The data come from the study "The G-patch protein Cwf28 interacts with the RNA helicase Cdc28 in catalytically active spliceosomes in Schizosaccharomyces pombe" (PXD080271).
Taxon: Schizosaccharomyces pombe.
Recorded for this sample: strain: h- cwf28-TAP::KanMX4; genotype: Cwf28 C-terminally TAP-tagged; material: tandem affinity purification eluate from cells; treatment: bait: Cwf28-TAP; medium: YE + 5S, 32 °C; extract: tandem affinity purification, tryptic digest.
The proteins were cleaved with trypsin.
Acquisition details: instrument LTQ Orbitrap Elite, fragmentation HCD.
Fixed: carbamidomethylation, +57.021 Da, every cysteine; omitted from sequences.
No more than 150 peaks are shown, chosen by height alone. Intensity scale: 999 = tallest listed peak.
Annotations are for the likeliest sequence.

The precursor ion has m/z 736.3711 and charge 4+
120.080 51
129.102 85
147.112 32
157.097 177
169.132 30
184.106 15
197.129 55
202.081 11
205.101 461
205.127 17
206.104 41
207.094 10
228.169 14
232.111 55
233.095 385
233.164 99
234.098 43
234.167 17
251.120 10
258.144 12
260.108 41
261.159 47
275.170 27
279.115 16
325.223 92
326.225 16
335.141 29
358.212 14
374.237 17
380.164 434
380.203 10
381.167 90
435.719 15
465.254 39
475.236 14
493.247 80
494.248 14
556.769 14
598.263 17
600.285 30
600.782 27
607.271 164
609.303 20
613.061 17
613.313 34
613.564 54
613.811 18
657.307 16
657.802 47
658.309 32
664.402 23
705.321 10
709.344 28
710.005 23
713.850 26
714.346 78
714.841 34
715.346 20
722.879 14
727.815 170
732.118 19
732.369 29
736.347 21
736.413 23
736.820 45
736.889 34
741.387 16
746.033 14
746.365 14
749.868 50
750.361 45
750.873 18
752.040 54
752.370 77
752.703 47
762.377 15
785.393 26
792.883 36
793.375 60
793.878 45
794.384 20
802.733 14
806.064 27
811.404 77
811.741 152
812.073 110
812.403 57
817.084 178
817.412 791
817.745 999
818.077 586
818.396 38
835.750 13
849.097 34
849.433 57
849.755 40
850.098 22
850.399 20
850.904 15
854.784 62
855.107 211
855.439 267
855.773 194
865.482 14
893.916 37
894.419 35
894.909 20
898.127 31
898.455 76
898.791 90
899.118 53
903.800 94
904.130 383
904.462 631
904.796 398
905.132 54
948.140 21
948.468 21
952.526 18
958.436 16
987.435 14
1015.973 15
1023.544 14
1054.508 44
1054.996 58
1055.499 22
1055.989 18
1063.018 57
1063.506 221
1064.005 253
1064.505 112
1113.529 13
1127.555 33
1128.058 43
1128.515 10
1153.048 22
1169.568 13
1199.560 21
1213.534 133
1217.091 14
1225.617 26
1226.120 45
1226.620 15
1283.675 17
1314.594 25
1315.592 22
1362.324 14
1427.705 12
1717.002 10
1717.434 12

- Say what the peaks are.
  817.75 (y22+++ 13C), 817.41 (y22+++), 904.46 (y24+++ 13C), 818.08 (y22+++ 13C2), 205.10 (a2), 380.16 (b3), 904.80 (y24+++ 13C2), 233.10 (b2), 904.13 (y24+++), 855.44 (y23+++ 13C), 1064.01 (y19++ 13C), 1063.51 (y19++), 855.11 (y23+++), 855.77 (y23+++ 13C2), 1064.51 (y19++ 13C2), 233.16 (int. FL-CO), 325.22 (int. PVK), 381.17 (b3 13C), 129.10 (y1-H2O), 493.25 (b4), 714.35 (y12++), 752.37 (y20+++ 13C), 793.38 (y14++), 1055.00 (y19-NH3++), 197.13 (int. PV), 752.04 (y20+++), 905.13 (y24+++ 13C3), 120.08 (Imm-F), 749.87 (y13++), 261.16 (int. FL), 752.70 (y20+++ 13C2), 657.80 (y11++), 1226.12 (y22++ 13C), 793.88 (y14++ 13C), 1054.51 (y19-H2O++), 1128.06 (y20++ 13C), 234.10 (b2 13C), 206.10 (a2 13C), 465.25 (a4), 893.92 (y16++), 894.42 (y16++ 13C), 1127.56 (y20++), 147.11 (y1), 658.31 (y11++ 13C), 600.29 (y10++), 169.13 (int. PV-CO), 732.37 (precursor-NH3++++ 13C), 709.34 (y19+++), 275.17 (y2), 600.78 (y10++ 13C), 1225.62 (y22++), 1314.59 (y11), 664.40 (int. PVKPLE), 1315.59 (y11 13C), 1055.50 (y19-NH3++ 13C), 1199.56 (y10), 850.40 (y15++), 794.38 (y14++ 13C2), 732.12 (precursor-NH3++++), 234.17 (int. FL-CO 13C), 374.24 (y3), 279.12 (int. MF), 958.44 (y17++), 326.23 (int. PVK 13C), 741.39 (y6), 850.90 (y15++ 13C), 435.72 (y7++), 1226.62 (y22++ 13C2), 228.17 (int. VK), 358.21 (int. FLP), 475.24 (b4-H2O), 494.25 (b4 13C), 722.88 (b13++), 1217.09 (y22-NH3++), 556.77 (y9++), 258.14 (y2-NH3), 1427.71 (b13-NH3), 202.08 (int. SN), 251.12 (int. MF-CO)

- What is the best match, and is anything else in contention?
  TMFLPVKPLESNSALN(deam)SQNEHTEVQK - fairly high, 95%

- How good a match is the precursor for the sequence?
  Using the theoretical m/z of 736.3696, one obtains an error of +2.1 ppm.

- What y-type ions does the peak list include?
  y1, y2, y3, y6, y7, y9, y10, y11, y12, y13, y14, y15, y16, y17, y19, y20, y22, y23 and y24.